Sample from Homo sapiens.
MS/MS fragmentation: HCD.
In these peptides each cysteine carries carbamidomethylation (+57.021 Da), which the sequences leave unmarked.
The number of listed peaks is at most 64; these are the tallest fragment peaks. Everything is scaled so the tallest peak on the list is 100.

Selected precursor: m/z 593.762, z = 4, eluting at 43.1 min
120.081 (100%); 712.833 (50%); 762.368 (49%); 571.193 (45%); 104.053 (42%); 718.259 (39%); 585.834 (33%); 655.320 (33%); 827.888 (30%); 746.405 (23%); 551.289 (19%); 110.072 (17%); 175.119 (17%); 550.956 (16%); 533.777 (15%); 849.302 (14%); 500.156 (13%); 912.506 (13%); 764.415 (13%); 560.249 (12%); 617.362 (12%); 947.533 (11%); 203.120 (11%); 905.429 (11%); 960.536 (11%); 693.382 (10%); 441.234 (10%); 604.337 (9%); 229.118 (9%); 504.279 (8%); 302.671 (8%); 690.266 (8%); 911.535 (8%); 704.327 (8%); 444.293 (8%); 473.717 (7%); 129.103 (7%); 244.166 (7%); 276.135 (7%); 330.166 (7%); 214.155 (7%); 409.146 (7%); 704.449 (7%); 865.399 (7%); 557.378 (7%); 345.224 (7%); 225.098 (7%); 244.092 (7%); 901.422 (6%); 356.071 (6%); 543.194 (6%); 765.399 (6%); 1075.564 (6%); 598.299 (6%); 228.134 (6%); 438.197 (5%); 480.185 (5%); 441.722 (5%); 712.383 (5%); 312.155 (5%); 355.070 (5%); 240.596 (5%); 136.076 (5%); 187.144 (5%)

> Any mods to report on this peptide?
No reportable modification.

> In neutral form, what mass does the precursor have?
Take the m/z, subtract 1.00728, multiply what remains by 4, and you get 2371.019 Da.

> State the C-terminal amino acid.
That is arginine (R).

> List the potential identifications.
HSDCAFMVDNEAIYDICRR (0.99)

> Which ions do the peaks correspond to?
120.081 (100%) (imm F); 712.833 (50%) (y11++); 762.368 (49%) (y12++); 571.193 (45%) (b5+); 104.053 (42%) (imm M); 718.259 (39%) (b6+); 585.834 (33%) (?); 655.320 (33%) (y10++); 827.888 (30%) (y13++); 746.405 (23%) (?); 551.289 (19%) (?); 110.072 (17%) (imm H); 175.119 (17%) (y1+); 550.956 (16%) (?); 533.777 (15%) (y8++); 849.302 (14%) (b7+); 500.156 (13%) (b4+); 912.506 (13%) (?); 764.415 (13%) (?); 560.249 (12%) (?); 617.362 (12%) (?); 947.533 (11%) (?); 203.120 (11%) (?); 905.429 (11%) (?); 960.536 (11%) (?); 693.382 (10%) (?); 441.234 (10%) (?); 604.337 (9%) (y4+); 229.118 (9%) (int DI); 504.279 (8%) (?); 302.671 (8%) (y4++); 690.266 (8%) (a6+); 911.535 (8%) (?); 704.327 (8%) (y11-NH3++); 444.293 (8%) (?); 473.717 (7%) (?); 129.103 (7%) (?); 244.166 (7%) (?); 276.135 (7%) (?); 330.166 (7%) (?); 214.155 (7%) (?); 409.146 (7%) (?); 704.449 (7%) (?); 865.399 (7%) (y6-NH3+); 557.378 (7%) (?); 345.224 (7%) (?); 225.098 (7%) (b2+); 244.092 (7%) (int NE); 901.422 (6%) (y14++); 356.071 (6%) (?); 543.194 (6%) (a5+); 765.399 (6%) (?); 1075.564 (6%) (?); 598.299 (6%) (y9++); 228.134 (6%) (?); 438.197 (5%) (?); 480.185 (5%) (?); 441.722 (5%) (?); 712.383 (5%) (?); 312.155 (5%) (?); 355.070 (5%) (?); 240.596 (5%) (?); 136.076 (5%) (imm Y); 187.144 (5%) (?)

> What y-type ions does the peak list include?
y1, y4, y8, y9, y10, y11, y12, y13 and y14.

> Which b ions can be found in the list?
b2, b4, b5, b6 and b7.